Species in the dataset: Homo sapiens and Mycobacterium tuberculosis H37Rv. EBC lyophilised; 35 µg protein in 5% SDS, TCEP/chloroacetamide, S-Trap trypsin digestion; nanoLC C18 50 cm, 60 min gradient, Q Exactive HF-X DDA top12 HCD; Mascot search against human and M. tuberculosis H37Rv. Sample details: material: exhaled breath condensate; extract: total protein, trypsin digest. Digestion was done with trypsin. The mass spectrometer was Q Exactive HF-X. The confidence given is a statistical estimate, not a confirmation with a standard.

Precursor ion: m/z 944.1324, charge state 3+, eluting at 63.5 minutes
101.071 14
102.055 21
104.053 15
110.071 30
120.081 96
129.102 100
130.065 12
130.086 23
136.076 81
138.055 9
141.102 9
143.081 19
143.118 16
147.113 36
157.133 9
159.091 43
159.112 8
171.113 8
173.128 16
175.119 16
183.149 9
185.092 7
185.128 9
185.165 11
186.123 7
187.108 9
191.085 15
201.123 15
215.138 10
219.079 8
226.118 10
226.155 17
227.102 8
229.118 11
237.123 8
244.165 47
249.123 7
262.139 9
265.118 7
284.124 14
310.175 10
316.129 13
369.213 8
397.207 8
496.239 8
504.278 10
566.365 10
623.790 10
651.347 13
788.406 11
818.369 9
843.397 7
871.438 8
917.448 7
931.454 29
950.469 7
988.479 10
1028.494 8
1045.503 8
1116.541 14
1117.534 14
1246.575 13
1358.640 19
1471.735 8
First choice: SMGGKEDLIWELLNQAQEHFGK[Carbamidomethyl]DK (confidence 70%)
What each peak is: y1 147.113, y2 262.139, y4 504.278, y5 651.347, y6 788.406, y7 917.448, y8 1045.503, y9 1116.541, y11 1358.640, y12 1471.735, y15++ 950.469, y22+++ 871.438, b2 219.079, b8 818.369, b9 931.454, b10 1117.534, b11 1246.575, b11++ 623.790, y1-H2O 129.102, y1-NH3 130.086, a2 191.085, internal GK 186.123, internal DL-CO 201.123, internal DL 229.118, internal WE 316.129, imm. Q 101.071, imm. E 102.055, imm. M 104.053, imm. H 110.071, imm. F 120.081, imm. W 159.091